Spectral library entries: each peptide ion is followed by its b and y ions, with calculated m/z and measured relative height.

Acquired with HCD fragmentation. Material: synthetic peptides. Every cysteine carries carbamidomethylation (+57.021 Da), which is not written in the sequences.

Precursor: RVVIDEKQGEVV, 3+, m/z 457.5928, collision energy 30
118.086 100 y1+
217.155 22 y2+
256.177 10 b2+
355.245 51 b3+
420.751 6 b7++
468.329 42 b4+
484.780 18 b8++
513.291 12 b9++
577.812 46 b10++
583.356 56 b5+
627.346 20 b11++
712.399 66 b6+
840.494 24 b7+
968.552 5 b8+

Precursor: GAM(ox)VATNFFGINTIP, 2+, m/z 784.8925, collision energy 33
116.071 92 y1+
229.155 14 y2+
276.101 100 b3+
375.170 30 b4+
446.207 39 b5+
547.254 14 b6+
661.297 6 b7+
808.366 20 b8+
955.434 8 b9+
1012.456 24 b10+
1125.540 18 b11+

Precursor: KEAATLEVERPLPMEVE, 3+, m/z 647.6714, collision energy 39
148.060 100 y1+
247.129 27 y2+
258.145 8 b2+
329.182 8 b3+
400.219 8 b4+
486.256 2 b9++
501.267 5 b5+
564.306 9 b10++
612.833 6 b11++
614.351 6 b6+
669.375 31 b12++
717.901 4 b13++
743.393 4 b7+
783.421 7 b14++
842.462 4 b8+
847.943 6 b15++
1337.742 2 b12+

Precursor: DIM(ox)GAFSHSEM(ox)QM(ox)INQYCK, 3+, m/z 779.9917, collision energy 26
147.113 14 y1+
229.118 27 b2+
307.143 15 y2+
376.154 38 b3+
433.175 3 b4+
470.207 12 y3+
504.212 12 b5+
598.265 3 y4+
624.265 2 y9++
683.774 4 b12++
712.308 33 y5+
757.291 13 b13++
813.833 7 b14++
825.392 20 y6+
844.347 16 y13++
917.881 40 y14++
953.400 11 y15++
972.428 9 y7+
981.911 100 y16++
1055.428 53 y17++
1463.596 4 y11+

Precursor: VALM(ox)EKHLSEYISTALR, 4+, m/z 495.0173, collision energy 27
171.113 11 b2+
175.119 9 y1+
230.648 4 y4++
274.164 7 y5++
284.197 3 b3+
288.203 11 y2+
359.240 30 y3+
413.218 2 b7++
431.232 6 b4+
439.888 1 b11+++
460.288 37 y4+
469.760 2 b8++
506.594 2 b13+++
513.276 4 b9++
547.320 100 y5+
560.275 6 b5+
577.797 32 b10++
602.985 1 y15+++
626.664 1 y16+++
659.329 82 b11++
660.404 4 y6+
715.871 11 b12++
759.387 3 b13++
938.513 2 b8+
939.493 1 y16++
1154.587 2 b10+

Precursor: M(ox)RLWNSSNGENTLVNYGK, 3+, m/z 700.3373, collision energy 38
147.113 49 y1+
204.134 80 y2+
302.157 6 b4++
304.144 18 b2+
359.179 11 b5++
367.198 76 y3+
417.228 29 b3+
481.241 100 y4+
531.743 19 b9++
580.309 89 y5+
603.307 45 b4+
693.393 31 y6+
717.350 46 b5+
794.441 25 y7+
804.382 8 b6+
891.414 25 b7+
908.484 41 y8+